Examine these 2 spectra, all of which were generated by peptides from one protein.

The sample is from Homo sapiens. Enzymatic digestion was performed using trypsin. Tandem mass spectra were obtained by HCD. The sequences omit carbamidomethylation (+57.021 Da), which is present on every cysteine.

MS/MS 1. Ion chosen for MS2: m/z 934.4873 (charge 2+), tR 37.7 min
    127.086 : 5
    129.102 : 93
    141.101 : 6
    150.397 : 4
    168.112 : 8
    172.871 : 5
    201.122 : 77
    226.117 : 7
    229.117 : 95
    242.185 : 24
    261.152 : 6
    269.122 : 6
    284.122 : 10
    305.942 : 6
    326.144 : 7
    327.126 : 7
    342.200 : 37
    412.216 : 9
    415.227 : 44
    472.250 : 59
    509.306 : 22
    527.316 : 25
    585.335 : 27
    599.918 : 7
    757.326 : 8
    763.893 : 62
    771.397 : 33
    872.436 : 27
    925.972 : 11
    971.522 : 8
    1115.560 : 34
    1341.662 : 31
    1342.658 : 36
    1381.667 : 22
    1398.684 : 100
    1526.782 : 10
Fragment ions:
261.15  y2
415.23  y4
472.25  y5
585.34  y6
771.40  y8
872.44  y9
971.52  y10
1115.56  y12
1341.66  y14
1398.68  y15
1526.78  y16
763.89  y16^2
229.12  b2
342.20  b3
527.32  b5
129.10  y1-H2O
1381.67  y15-NH3
509.31  b5-H2O
201.12  a2
925.97  p-NH3^2
242.19  int(IK)
269.12  int(PGN)
284.12  int(GPE)
326.14  int(GPGN)
412.22  int(KGPE)
1342.66  y14 iso1
Sequence: DLIKGPEGSVTGELGPGNK
Assignment confidence: almost certain
Could also be: nothing close

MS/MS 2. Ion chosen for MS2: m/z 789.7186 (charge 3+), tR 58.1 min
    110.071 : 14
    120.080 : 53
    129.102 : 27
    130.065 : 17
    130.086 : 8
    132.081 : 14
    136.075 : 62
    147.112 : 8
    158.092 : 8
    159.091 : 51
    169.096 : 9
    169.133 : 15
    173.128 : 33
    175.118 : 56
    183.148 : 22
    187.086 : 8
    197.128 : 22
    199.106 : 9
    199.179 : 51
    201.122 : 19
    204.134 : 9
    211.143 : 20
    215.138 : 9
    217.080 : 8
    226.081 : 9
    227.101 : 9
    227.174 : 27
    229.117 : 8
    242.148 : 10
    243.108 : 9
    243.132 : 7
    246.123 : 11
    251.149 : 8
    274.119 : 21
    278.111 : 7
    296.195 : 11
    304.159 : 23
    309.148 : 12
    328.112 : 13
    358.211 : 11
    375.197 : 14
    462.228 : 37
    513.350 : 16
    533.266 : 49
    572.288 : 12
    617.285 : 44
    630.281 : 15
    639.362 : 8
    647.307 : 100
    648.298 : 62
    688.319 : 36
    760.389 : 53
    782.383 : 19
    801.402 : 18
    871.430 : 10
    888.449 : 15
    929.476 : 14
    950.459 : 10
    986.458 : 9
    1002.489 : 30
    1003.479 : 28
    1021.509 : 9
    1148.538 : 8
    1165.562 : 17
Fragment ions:
175.12  y1
304.16  y2
375.20  y3
462.23  y4
533.27  y5
647.31  y6
760.39  y7
888.45  y8
1002.49  y9
1165.56  y10
227.17  b2
572.29  b5
158.09  y1-NH3
630.28  y6-NH3
871.43  y8-NH3
199.18  a2
183.15  int(PL-CO)
199.11  int(TP)
211.14  int(PL)
215.14  int(LE-CO)
217.08  int(DT)
242.15  int(QI)
243.11  int(NQ)
243.13  int(LE)
246.12  int(SW-CO)
274.12  int(SW)
278.11  int(YN)
358.21  int(PLF)
120.08  immonium F
136.08  immonium Y
159.09  immonium W
Sequence: LLEDTPLFSWYNQINASAER
Assignment confidence: almost certain
Could also be: nothing close

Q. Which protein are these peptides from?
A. Alpha-1,4-N-acetylglucosaminyltransferase (A4GNT, Q9UNA3).

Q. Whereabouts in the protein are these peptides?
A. LLEDTPLFSWYNQINASAER (124-143), DLIKGPEGSVTGELGPGNK (322-340).

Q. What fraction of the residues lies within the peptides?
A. Residues covered: 39; residues in the protein: 340; coverage: 11%.